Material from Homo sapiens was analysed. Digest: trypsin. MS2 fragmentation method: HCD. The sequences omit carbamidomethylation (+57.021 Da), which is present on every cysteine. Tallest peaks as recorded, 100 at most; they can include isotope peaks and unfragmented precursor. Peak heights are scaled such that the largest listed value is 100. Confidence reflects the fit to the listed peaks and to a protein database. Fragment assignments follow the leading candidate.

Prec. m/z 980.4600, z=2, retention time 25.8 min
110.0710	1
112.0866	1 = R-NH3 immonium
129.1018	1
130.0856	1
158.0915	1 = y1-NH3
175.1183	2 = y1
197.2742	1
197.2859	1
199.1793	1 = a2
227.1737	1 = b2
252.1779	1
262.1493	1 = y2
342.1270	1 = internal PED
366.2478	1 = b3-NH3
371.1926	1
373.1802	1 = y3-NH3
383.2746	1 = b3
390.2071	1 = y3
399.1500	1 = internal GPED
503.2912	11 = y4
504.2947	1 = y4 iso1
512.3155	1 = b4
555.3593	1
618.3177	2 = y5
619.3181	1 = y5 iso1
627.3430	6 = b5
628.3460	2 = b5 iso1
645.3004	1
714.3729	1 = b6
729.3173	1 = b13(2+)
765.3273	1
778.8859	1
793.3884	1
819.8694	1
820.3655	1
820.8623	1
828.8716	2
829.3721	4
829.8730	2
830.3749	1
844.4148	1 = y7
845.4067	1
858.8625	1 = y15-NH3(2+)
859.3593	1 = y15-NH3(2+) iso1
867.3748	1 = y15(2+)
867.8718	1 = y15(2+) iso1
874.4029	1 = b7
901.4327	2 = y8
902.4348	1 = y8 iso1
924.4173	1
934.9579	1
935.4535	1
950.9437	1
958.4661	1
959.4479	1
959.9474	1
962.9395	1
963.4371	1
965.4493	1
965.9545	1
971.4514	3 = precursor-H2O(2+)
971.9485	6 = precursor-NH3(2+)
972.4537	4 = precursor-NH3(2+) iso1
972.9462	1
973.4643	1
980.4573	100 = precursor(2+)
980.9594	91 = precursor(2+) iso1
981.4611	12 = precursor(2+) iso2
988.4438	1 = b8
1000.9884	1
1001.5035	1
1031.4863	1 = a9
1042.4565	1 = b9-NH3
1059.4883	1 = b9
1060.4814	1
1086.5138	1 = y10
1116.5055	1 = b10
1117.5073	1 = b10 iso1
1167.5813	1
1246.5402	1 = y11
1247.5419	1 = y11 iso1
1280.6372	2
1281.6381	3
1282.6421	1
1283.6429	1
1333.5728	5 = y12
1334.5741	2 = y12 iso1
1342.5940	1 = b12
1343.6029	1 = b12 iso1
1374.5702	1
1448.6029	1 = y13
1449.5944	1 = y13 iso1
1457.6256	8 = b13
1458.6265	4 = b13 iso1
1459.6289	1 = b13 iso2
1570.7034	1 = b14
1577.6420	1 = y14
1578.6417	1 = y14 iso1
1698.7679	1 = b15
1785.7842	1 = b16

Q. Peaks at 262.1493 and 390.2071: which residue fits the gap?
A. With a residue mass of 128.0586, glutamine (Q) matches the gap of 128.0578.

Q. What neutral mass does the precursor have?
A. 1958.905 Da, the result of (m/z minus 1.00728) times 2.

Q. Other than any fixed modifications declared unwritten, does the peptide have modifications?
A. No modification to report.

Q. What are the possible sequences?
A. LLREDSCNAGPEDIQSR (confidence 99%)

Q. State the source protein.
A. Muskelin (MKLN1, Q9UL63), residues 440 to 456.

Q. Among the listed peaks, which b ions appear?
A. b2, b3, b4, b5, b6, b7, b8, b9, b10, b12, b13, b14, b15 and b16.

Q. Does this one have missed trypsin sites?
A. 1 in total, after R3.

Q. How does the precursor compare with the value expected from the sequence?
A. The error is -3.1 ppm relative to the theoretical m/z of 980.4631.